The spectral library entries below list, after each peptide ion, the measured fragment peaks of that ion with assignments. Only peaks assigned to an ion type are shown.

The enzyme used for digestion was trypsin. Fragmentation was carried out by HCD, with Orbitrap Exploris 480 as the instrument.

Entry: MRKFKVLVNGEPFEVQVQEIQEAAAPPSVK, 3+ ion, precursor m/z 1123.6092
129.1021 [4] y1-H2O,
147.1125 [5] y1,
229.1567 [5] y2-NH3,
430.2677 [9] y4,
509.3147 [8] y5-H2O,
527.3190 [100] y5,
598.3605 [15] y6,
651.8714 [11] b11(2+),
669.3979 [6] y7,
740.4309 [13] y8,
838.4525 [16] b14(2+),
869.4735 [11] y9,
887.9882 [21] b15(2+),
952.0218 [28] b16(2+),
997.5246 [17] y10,
1001.5639 [25] b17(2+),
1034.0389 [5] y19(2+),
1065.5786 [13] b18(2+),
1110.6188 [6] y11,
1116.6691 [5] b9,
1117.9360 [11] prec-NH3(3+),
1130.0994 [17] b19(2+),
1186.6449 [15] b20(2+),
1239.6565 [14] y12,
1302.7371 [15] b11,
1315.2070 [6] b22(2+),
1350.7103 [7] b23(2+),
1367.7279 [18] y13,
1386.2312 [13] b24(2+),
1421.7573 [37] b25(2+),
1466.7714 [10] y14,
1594.8484 [8] y15
ID confidence: high